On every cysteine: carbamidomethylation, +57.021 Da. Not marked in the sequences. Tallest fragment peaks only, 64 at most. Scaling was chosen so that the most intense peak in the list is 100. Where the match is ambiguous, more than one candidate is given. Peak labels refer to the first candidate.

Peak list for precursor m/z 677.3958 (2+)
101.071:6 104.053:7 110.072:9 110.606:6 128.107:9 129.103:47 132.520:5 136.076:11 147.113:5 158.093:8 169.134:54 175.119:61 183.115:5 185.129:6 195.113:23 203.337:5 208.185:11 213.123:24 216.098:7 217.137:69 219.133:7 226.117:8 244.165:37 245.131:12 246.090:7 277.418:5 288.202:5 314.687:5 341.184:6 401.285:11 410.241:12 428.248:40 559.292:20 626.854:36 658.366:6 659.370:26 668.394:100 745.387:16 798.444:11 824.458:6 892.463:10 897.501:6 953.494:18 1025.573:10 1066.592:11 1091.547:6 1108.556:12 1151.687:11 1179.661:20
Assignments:
- 175.119: y1 +R
- 288.202: y2 +L
- 401.285: y3 +L
- 659.370: y5 +EE
- 213.123: b2 +(ac)-LG
- 824.458: b7
- 953.494: b8 +E
- 1066.592: b9 +L
- 1179.661: b10 +L
- 158.093: y1-NH3
- 798.444: y6-NH3
- 897.501: y7-NH3
- 1025.573: y8-NH3
- 195.113: b2-H2O
- 128.107: a1
- 185.129: a2
- 668.394: p-H2O++
- 101.071: imm. Q
Top candidate: (ac)-LGVQVREELLR
P(correct): 0.75
Could also be: something else (0.25)

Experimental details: Sample organism: Homo sapiens. Experimental condition: run type: fraction series; material: kidney cortex biopsy, pooled; fraction: gel slice 14. Enzyme: trypsin. Instrument: Q Exactive HF.